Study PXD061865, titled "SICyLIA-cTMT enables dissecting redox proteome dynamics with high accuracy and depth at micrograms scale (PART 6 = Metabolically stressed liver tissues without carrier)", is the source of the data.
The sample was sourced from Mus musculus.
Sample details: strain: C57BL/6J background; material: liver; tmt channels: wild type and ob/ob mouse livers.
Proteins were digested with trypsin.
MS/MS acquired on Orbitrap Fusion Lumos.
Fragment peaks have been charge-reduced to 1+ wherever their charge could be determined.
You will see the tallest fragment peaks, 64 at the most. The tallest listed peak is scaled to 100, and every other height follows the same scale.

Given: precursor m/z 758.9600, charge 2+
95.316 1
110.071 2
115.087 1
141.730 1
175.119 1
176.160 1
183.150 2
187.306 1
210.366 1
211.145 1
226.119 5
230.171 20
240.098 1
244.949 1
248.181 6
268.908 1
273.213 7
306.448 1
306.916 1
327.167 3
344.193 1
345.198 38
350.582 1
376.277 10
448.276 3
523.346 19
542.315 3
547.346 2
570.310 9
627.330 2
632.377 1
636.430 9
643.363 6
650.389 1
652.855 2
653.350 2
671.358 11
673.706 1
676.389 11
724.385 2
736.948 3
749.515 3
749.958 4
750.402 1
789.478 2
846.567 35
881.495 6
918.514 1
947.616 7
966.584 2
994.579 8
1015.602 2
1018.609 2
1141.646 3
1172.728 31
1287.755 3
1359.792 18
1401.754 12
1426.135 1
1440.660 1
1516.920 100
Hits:
1. (+229.16)-DPQTPLIFK(+229.16) [0.99]
Chemical formula: C66[13C]8H119N13[15N]2O18
Error: -0.8 ppm
Explained intensity: 77%
Source protein: Presequence protease, mitochondrial (Pitrm1, Q8K411)
Location: 191-199
Species: Mus musculus
Order not fixed by the main ion series: P2-Q3
Annotation:
376.277,y1 +K(+229.16)
523.346,y2 +F
636.430,y3 +I
749.515,y4 +L
846.567,y5 +P
947.616,y6 +T
1172.728,y8 +PQ
345.198,b1 +(+229.16)-D
570.310,b3 +PQ
671.358,b4 +T
881.495,b6 +PL
994.579,b7 +I
1141.646,b8 +F
653.350,b4-H2O
750.402,b5-H2O
542.315,a3
643.363,a4
966.584,a7
749.958,p-H2O++
1516.920,p
183.150,internal-PL-CO
211.145,internal-PL
226.119,internal-PQ
327.167,internal-PQT
650.389,internal-PQTPLI
230.171,cleaved tag